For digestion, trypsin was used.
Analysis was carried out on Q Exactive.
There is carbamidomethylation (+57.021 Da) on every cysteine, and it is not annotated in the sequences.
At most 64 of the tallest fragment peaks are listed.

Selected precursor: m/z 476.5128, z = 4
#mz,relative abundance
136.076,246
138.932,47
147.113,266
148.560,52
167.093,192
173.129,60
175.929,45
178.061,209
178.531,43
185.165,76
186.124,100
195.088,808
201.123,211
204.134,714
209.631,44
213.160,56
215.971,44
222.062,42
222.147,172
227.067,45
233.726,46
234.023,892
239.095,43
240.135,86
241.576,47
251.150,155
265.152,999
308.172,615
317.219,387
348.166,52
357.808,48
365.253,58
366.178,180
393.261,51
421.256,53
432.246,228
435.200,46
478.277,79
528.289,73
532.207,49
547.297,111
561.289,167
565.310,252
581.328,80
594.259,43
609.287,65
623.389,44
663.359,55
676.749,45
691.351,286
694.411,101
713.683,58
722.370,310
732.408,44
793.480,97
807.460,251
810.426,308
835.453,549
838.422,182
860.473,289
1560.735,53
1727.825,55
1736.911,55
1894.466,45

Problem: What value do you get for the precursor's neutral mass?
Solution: 1902.022 Da, the result of (m/z minus 1.00728) times 4.

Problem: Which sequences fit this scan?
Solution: GHLLGSLDLHSLVEDLGK [0.99]

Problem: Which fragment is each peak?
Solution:
147.113  y1
167.093  a2
186.124  y2-H2O
195.088  b2
204.134  y2
308.172  b3
317.219  y3
366.178  internal DLH
393.261  a4
421.256  b4
432.246  y4
478.277  b5
547.297  b6-H2O
561.289  y5
565.310  b6
860.473  y8

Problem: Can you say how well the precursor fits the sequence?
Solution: The calculated m/z comes out at 476.5125, for an error of +0.5 ppm.